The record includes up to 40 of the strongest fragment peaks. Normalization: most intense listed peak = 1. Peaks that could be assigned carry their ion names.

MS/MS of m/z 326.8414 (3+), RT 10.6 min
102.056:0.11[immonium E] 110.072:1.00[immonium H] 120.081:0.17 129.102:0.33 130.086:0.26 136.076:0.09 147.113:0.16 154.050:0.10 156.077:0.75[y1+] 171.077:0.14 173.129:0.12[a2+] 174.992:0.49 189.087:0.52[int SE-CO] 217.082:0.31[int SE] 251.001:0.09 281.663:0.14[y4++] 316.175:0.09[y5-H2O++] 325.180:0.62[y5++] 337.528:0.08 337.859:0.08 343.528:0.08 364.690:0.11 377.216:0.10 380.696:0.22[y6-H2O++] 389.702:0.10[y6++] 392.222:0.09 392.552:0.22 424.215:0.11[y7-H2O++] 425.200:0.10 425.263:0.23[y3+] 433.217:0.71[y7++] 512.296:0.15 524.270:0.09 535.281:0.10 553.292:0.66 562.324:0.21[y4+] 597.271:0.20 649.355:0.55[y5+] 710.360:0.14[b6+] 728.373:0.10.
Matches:
  LSESHRLH: 99%
Molecular formula: C41H67N15O13
Calculated monoisotopic mass: 977.5043 Da
Precursor error: -1.9 ppm
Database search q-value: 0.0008
Protein's organism: Mus musculus
Measured neutral mass: 977.502 Da
Specificity: one end was not made by the enzyme
Stretches of unproven order: none

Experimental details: Organism(s): Mus musculus. Experimental condition: strain: C57BL/10J; extract: SDS lysate, MED FASP LysC and trypsin digest. Peptides were generated by digestion with trypsin. Instrument = Q Exactive HF; fragmentation = HCD.